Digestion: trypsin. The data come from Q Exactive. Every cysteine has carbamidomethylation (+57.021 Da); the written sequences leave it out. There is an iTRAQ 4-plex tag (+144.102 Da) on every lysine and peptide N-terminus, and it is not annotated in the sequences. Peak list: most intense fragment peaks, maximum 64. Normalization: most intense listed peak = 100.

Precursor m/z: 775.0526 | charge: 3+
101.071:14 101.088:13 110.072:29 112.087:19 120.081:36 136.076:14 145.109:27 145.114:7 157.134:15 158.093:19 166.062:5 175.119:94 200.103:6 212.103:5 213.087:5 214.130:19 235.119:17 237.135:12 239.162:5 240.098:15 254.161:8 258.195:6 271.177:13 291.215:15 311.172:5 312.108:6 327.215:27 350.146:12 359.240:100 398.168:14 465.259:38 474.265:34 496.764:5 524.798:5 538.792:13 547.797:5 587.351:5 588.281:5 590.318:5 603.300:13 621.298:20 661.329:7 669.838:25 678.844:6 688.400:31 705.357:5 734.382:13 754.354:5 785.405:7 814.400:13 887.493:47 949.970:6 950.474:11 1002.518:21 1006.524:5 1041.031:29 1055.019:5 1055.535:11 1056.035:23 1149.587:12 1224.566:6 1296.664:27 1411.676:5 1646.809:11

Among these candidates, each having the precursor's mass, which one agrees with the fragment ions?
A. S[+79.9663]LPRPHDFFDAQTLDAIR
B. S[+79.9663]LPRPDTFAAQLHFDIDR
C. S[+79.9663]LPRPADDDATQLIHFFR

Select A (S[+79.9663]LPRPHDFFDAQTLDAIR).

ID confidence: almost certain
Fragment matches: 101.071: immonium Q | 110.072: immonium H | 112.087: immonium R-NH3 | 120.081: immonium F | 145.109: whole tag | 158.093: y1-NH3 | 175.119: y1 | 200.103: int. AQ | 235.119: int. PH | 254.161: int. PR | 271.177: y2-NH3 | 312.108: b1 | 327.215: b2-H3PO4 | 350.146: int. PHD | 359.240: y3 | 465.259: b7-H3PO4++ | 474.265: y4 | 538.792: b8-H3PO4++ | 587.351: y5 | 603.300: int. PRPHD | 661.329: b4-NH3 | 669.838: b10-H3PO4++ | 688.400: y6 | 705.357: b11-H3PO4++ | 754.354: b11++ | 814.400: y14-H2O++ | 887.493: y8 | 949.970: y16++ | 950.474: y16++ isotope | 1002.518: y9 | 1006.524: y17++ | 1149.587: y10 | 1296.664: y11 | 1411.676: y12